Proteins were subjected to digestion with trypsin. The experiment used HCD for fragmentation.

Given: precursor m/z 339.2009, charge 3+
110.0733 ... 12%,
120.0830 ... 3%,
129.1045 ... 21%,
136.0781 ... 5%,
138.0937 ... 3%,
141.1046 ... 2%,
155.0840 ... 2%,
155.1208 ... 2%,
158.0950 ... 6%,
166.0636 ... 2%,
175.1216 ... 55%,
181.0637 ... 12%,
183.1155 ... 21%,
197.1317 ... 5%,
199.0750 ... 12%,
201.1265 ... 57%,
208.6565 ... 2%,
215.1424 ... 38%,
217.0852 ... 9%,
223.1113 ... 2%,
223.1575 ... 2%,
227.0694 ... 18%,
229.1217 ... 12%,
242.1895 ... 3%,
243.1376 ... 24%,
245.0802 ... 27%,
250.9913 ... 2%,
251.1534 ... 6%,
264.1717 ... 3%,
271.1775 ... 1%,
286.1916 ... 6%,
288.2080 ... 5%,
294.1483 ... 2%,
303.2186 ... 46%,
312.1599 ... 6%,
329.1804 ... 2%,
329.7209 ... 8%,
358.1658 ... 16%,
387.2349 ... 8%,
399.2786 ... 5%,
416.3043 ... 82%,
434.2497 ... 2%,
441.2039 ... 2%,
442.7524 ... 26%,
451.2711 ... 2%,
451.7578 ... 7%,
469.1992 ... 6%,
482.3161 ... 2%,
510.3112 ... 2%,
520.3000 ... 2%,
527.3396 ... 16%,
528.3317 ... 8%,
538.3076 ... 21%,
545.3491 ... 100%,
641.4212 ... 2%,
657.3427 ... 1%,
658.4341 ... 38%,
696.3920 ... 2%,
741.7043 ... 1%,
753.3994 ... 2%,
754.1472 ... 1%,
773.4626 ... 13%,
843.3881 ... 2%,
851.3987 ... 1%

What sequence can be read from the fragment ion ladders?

With a charge of 3+, the precursor at m/z 339.2009 amounts to 1014.581 Da as a neutral molecule.

The y series is read from the C-terminus and starts from water plus a proton (19.018):
y1 175.1216: +156.1038 = R
y2 303.2186: +128.0970 = K
y3 416.3043: +113.0857 = L/I
y4 545.3491: +129.0448 = E
y5 658.4341: +113.0850 = L/I
y6 773.4626: +115.0285 = D
MH+ minus the last y ion: 242.13 = perhaps E + L/I, or K + N (order unknown)

b ladder (N-terminus first), start = proton (1.007):
b2 243.1376: +242.1303 = perhaps E + L/I, or K + N (order unknown)
b3 358.1658: +115.0282 = D

These steps get as far as <242.1303>DLELKR, leaving the gaps open. Leu and Ile weigh the same, so both are written L.

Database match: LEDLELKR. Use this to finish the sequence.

LE weighs 242.127, for the gap of 242.1303.
The whole peptide comes to 1014.571 Da, against 1014.581 measured.

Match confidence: 99%
Fragment matches:
175.1216  y1
303.2186  y2
416.3043  y3
208.6565  y3(2+)
545.3491  y4
658.4341  y5
329.7209  y5(2+)
773.4626  y6
387.2349  y6(2+)
451.7578  y7(2+)
243.1376  b2
358.1658  b3
158.0950  y1-NH3
286.1916  y2-NH3
399.2786  y3-NH3
527.3396  y4-H2O
264.1717  y4-H2O(2+)
442.7524  y7-H2O(2+)
215.1424  a2
201.1265  DL-CO internal
217.0852  ED-CO internal
227.0694  ED-H2O internal
229.1217  DL internal
242.1895  LK internal
245.0802  ED internal